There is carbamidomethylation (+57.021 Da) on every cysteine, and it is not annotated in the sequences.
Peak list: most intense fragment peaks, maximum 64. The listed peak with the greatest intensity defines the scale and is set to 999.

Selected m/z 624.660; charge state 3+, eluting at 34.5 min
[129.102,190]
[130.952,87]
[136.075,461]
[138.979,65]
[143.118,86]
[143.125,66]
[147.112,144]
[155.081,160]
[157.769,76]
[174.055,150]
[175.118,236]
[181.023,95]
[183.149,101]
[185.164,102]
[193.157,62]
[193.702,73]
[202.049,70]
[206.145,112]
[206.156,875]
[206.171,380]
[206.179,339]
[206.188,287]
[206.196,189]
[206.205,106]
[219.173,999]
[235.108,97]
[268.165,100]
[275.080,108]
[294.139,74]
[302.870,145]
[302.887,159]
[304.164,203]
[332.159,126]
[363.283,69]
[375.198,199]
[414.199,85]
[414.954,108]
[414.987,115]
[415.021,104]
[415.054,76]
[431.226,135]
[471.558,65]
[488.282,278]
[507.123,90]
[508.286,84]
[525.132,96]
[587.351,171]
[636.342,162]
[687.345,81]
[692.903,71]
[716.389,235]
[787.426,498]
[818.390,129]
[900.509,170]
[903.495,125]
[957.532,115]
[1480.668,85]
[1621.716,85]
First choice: W(+31.99)LVLCNPGLAEVIAER
Chance of being right: 0.90
PTMs: dioxidation on W1
Chemical formula: C83H134N22O25S
Taxon: Mus musculus
Ions assigned:
[129.102,190] <?>
[130.952,87] <?>
[136.075,461] <?>
[138.979,65] <?>
[143.118,86] <?>
[143.125,66] <?>
[147.112,144] <?>
[155.081,160] <?>
[157.769,76] <?>
[174.055,150] <?>
[175.118,236] <y1>
[181.023,95] <?>
[183.149,101] <?>
[185.164,102] <?>
[193.157,62] <?>
[193.702,73] <?>
[202.049,70] <?>
[206.145,112] <?>
[206.156,875] <?>
[206.171,380] <?>
[206.179,339] <?>
[206.188,287] <?>
[206.196,189] <?>
[206.205,106] <?>
[219.173,999] <?>
[235.108,97] <?>
[268.165,100] <internal PGL>
[275.080,108] <?>
[294.139,74] <?>
[302.870,145] <?>
[302.887,159] <?>
[304.164,203] <y2>
[332.159,126] <b2>
[363.283,69] <?>
[375.198,199] <y3>
[414.199,85] <?>
[414.954,108] <?>
[414.987,115] <?>
[415.021,104] <?>
[415.054,76] <?>
[431.226,135] <b3>
[471.558,65] <?>
[488.282,278] <y4>
[507.123,90] <?>
[508.286,84] <?>
[525.132,96] <?>
[587.351,171] <y5>
[636.342,162] <?>
[687.345,81] <?>
[692.903,71] <?>
[716.389,235] <y6>
[787.426,498] <y7>
[818.390,129] <b6>
[900.509,170] <y8>
[903.495,125] <?>
[957.532,115] <y9>
[1480.668,85] <?>
[1621.716,85] <?>

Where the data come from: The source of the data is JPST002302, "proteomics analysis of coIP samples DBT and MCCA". Species sampled: Mus musculus. The proteins underwent trypsin digestion. The measurements used Q Exactive as the mass spectrometer and HCD for fragmentation.